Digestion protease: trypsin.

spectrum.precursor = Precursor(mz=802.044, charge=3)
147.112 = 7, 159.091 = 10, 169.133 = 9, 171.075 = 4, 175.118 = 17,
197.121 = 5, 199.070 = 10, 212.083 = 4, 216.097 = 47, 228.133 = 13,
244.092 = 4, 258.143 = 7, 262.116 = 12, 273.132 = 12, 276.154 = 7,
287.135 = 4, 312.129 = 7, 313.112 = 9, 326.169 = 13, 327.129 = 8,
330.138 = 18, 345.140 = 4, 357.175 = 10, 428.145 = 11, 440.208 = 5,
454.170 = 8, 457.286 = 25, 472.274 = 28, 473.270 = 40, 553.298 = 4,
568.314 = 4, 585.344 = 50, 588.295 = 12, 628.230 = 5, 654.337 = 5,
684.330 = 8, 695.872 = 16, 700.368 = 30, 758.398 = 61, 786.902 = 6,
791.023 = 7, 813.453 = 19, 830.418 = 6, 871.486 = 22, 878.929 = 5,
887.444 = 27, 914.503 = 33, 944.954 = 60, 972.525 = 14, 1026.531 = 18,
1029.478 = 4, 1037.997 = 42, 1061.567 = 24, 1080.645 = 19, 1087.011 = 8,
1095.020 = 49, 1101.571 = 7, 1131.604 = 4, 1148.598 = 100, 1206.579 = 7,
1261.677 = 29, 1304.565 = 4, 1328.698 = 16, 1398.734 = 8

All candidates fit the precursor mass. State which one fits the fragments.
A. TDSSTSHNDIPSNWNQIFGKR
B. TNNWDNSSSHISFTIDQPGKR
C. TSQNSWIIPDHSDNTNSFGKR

TNNWDNSSSHISFTIDQPGKR (B).

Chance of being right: 0.99
Fragment assignments: 159.091: imm(W), 175.118: y1, 199.070: b2-NH3, 216.097: b2, 244.092: int. DQ, 312.129: b3-H2O, 313.112: b3-NH3, 330.138: b3, 357.175: int. IDQ, 457.286: y4, 568.314: y5-NH3, 585.344: y5, 700.368: y6, 786.902: y14++, 813.453: y7, 830.418: y15++, 878.929: y16-NH3++, 887.444: y16++, 914.503: y8, 944.954: y17++, 1029.478: y18-NH3++, 1037.997: y18++, 1061.567: y9, 1095.020: y19++, 1148.598: y10, 1261.677: y11, 1398.734: y12